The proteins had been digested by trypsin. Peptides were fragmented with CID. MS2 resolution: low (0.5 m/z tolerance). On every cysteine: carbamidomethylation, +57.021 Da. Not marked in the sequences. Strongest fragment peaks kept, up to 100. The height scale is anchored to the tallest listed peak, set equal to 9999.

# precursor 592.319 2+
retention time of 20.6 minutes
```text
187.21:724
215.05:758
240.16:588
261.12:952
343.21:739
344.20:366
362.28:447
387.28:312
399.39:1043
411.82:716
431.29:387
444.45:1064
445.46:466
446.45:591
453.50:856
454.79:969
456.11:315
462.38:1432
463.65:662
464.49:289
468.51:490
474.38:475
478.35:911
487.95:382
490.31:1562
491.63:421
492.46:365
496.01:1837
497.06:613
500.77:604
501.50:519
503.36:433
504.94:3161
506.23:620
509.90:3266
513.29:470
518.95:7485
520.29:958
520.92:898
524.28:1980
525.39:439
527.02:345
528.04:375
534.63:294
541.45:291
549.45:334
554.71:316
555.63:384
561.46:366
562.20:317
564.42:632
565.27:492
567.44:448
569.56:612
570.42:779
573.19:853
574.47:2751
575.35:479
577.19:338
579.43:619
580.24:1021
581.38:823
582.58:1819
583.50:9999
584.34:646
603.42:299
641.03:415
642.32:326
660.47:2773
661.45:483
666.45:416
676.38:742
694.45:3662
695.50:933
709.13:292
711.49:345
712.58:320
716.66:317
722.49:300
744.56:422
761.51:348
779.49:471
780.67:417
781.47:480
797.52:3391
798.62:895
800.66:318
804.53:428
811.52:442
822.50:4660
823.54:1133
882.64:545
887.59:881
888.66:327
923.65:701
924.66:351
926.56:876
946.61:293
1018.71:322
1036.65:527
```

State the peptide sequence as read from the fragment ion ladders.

The precursor ion (m/z 592.319, charge 2+) has a neutral mass of 1182.623 Da.

Reading from the C-terminal end, the y series starts at water plus a proton (19.018):
y2 261.12: +242.10 = maybe E + L/I, or K/Q + N; order not shown
y3 362.28: +101.16 = T
y4 490.31: +128.03 = K/Q
y5 603.42: +113.11 = L/I
y6 660.47: +57.05 = G
y7 797.52: +137.05 = H
y8 926.56: +129.04 = E
Beyond the last y ion, up to the whole peptide (MH+): 257.07 = maybe A + W, or C(+57.02) + P, or E + K/Q, or R + T; order not shown

We read the b series from the N-terminus, starting from a proton (1.007):
b 387.28: +386.27 = a gap that this step does not resolve
b 524.28: +137.00 = H
b 694.45: +170.17 = maybe A + V, or G + L/I; order not shown
b 822.50: +128.05 = K/Q
b 1036.65: +214.15 = maybe D + V, or L/I + T; order not shown
Going from the last b ion to the whole peptide (MH+ minus water): 128.97 = E

From b 1036.65, y 261.12 and the neutral mass: 113.13 = L/I

Together the steps give <gap 257.07>EHGL(K/Q)TLE, with each open stretch written as its mass. Leu and Ile weigh the same, so both are written L.

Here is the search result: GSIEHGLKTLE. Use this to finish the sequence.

The gap of 257.07 is GSI, calculated 257.138.
The peptide's calculated mass is 1182.624 Da.

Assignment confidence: 0.99
Interpreted peaks: b(3)-H2O 240.16 | y(2) 261.12 | y(3) 362.28 | b(4) 387.28 | y(7) 2+ 399.39 | y(8)-H2O 2+ 454.79 | b(9) 2+ 462.38 | y(4) 490.31 | b(5)-H2O 506.23 | b(10) 2+ 518.95 | y(9) 2+ 520.29 | b(5) 524.28 | b(5) M+1 525.39 | p-H2O 2+ 583.50 | y(5) 603.42 | y(6) 660.47 | y(6) M+1 661.45 | b(7)-H2O 676.38 | b(7) 694.45 | b(7) M+1 695.50 | y(7)-H2O 779.49 | y(7) 797.52 | y(7) M+1 798.62 | b(8)-H2O 804.53 | b(8) 822.50 | b(8) M+1 823.54 | y(8) 926.56 | b(10)-H2O 1018.71 | b(10) 1036.65